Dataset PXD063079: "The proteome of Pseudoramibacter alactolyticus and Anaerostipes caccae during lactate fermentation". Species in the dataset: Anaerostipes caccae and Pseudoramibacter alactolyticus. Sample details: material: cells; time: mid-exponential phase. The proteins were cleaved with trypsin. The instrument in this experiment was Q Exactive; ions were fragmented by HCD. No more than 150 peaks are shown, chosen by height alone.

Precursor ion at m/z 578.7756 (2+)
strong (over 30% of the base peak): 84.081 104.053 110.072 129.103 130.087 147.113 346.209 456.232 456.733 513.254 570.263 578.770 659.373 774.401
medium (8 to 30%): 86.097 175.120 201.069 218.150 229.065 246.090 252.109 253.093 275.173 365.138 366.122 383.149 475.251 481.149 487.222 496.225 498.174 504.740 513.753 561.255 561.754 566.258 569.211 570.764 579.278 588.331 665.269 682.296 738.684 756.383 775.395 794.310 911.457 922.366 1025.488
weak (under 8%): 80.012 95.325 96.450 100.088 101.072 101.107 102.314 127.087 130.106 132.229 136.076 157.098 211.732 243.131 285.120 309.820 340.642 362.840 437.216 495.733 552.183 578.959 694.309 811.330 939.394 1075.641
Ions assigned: 84.081 -> Imm-K-NH3, 86.097 -> Imm-L/I, 101.107 -> Imm-K, 104.053 -> Imm-M, 110.072 -> Imm-H, 129.103 -> y1-H2O, 130.087 -> y1-NH3, 130.106 -> y1-H2O 13C, 147.113 -> y1, 218.150 -> y2, 229.065 -> b2-NH3, 246.090 -> b2, 252.109 -> int. NH, 253.093 -> int. HD, 275.173 -> y3, 346.209 -> y4, 365.138 -> b3-H2O, 366.122 -> b3-NH3, 383.149 -> b3, 437.216 -> int. HDAI, 456.232 -> y9++, 456.733 -> y9++ 13C, 475.251 -> y5, 481.149 -> b4-NH3, 498.174 -> b4, 504.740 -> y10-NH3++, 513.254 -> y10++, 513.753 -> y10++ 13C, 552.183 -> b5-NH3, 569.211 -> b5, 570.263 -> prec-NH3++, 570.764 -> prec-NH3++ 13C, 578.770 -> prec++, 588.331 -> y6, 659.373 -> y7, 665.269 -> b6-NH3, 682.296 -> b6, 756.383 -> y8-H2O, 774.401 -> y8, 794.310 -> b7-NH3, 811.330 -> b7, 911.457 -> y9, 922.366 -> b9-NH3, 939.394 -> b9, 1025.488 -> y10
Shortlist:
1. MNHDAIEAGAK | 0.99
PTMs: none | Precursor mass error: +2.1 ppm | Explained intensity: 83% | Bond coverage: 10 of 10 | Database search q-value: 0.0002 | Organism: Anaerostipes caccae | Measured neutral mass: 1155.537 Da | Stretches of unproven order: none